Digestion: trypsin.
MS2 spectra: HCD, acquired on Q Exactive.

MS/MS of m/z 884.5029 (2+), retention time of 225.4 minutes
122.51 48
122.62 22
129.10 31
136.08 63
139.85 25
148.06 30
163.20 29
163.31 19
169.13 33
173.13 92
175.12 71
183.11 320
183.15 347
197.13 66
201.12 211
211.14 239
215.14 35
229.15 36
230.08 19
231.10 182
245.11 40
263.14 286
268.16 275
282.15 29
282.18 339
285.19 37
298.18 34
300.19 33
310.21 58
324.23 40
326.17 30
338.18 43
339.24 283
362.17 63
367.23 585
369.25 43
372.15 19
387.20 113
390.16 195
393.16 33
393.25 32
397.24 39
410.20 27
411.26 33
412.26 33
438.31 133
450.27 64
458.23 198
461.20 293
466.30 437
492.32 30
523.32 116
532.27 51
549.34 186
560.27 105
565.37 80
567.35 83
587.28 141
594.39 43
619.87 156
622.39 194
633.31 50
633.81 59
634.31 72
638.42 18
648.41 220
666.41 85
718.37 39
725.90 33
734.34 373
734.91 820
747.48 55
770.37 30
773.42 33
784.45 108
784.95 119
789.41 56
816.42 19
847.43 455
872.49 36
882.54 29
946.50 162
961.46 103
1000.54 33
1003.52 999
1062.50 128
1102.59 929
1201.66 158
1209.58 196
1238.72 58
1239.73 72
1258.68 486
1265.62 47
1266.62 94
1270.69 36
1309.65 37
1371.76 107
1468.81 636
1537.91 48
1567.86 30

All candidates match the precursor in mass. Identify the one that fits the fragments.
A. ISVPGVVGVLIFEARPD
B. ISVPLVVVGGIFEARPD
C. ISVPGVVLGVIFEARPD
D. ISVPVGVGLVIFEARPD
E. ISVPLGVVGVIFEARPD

Which one? E, ISVPLGVVGVIFEARPD. b and y ions with a match: 15 for A, 17 for B, 17 for C, 16 for D and 21 for E.

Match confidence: firm, 99%
Matched peaks:
169.13	int. VP-28
173.13	a2
183.11	b2-18
183.15	int. PL-28
197.13	int. VP
201.12	b2
211.14	int. PL
231.10	y2
268.16	int. PLG
282.18	b3-18
300.19	b3
310.21	int. VPL
367.23	int. VPLG
369.25	a4
387.20	y3
397.24	b4
458.23	y4
466.30	int. PLGVV
492.32	b5-18
523.32	int. PLGVVG
549.34	b6-18
567.35	b6
587.28	y5
638.42	a7
648.41	b7-18
666.41	b7
725.90	y14-18^2
734.34	y6
734.91	y14^2
747.48	b8-18
784.45	y15^2
784.95	y15^2 iso1
847.43	y7
946.50	y8
1003.52	y9
1102.59	y10
1201.66	y11
1258.68	y12
1371.76	y13
1468.81	y14
1537.91	b15